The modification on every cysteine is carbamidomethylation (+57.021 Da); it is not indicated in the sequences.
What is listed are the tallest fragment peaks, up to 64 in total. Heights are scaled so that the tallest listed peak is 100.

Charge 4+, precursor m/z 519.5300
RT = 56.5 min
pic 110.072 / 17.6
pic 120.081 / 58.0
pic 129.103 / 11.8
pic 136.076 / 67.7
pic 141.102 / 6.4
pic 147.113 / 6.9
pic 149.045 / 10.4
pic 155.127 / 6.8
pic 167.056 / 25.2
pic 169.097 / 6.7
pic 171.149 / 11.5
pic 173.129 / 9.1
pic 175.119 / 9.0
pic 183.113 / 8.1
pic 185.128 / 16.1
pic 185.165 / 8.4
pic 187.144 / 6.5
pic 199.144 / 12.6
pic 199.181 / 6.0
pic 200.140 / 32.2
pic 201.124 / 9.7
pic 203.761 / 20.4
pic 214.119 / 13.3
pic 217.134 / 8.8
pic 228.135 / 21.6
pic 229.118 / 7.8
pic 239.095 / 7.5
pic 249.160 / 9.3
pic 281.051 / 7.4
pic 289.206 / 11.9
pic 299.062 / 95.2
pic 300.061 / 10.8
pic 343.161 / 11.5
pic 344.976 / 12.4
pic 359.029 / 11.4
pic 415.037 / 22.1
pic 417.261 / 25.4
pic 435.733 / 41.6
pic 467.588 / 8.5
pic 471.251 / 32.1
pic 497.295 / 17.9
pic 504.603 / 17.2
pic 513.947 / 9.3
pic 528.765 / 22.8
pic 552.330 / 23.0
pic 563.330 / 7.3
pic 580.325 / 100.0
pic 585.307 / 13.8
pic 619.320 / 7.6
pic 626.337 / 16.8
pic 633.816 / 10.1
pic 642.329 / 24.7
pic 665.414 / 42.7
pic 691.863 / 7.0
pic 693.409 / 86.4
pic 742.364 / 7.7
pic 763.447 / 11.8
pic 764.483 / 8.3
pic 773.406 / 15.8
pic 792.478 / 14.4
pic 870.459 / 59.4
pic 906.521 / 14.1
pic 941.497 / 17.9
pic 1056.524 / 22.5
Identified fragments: 147.113: y1, 497.295: y4, 626.337: y5, 773.406: y6, 870.459: y7, 435.733: y7 2+, 941.497: y8, 471.251: y8 2+, 1056.524: y9, 528.765: y9 2+, 585.307: y10 2+, 642.329: y11 2+, 691.863: y12 2+, 417.261: b3, 580.325: b4, 693.409: b5, 792.478: b6, 906.521: b7, 129.103: y1-H2O, 633.816: y11-NH3 2+, 552.330: a4, 665.414: a5, 764.483: a6, 141.102: int AP-CO, 169.097: int AP, 200.140: int NL-CO, 201.124: int LD-CO, 214.119: int VN, 228.135: int NL, 229.118: int LD, 343.161: int NLD, 110.072: immonium H, 120.081: immonium F, 136.076: immonium Y
Hits: {"RFLYIVNLDAPFEGHRK": 0.90}
Modifications: none; Chemical formula: C97H147N27O24; Monoisotopic mass: 2074.1112 Da; Explained intensity: 68%; Source protein: GATOR2 complex protein WDR59 (WDR59, Q6PJI9); Taxon: Homo sapiens; Neutral mass: 2074.091 Da; Residues the ladder does not order: R1-L3, G14-R16

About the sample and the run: Species sampled: Homo sapiens. Sample conditions: strain: HEK293; material: cells; method: SILAC labelling; fraction: 12. The digesting enzyme was trypsin. Fragmentation by HCD.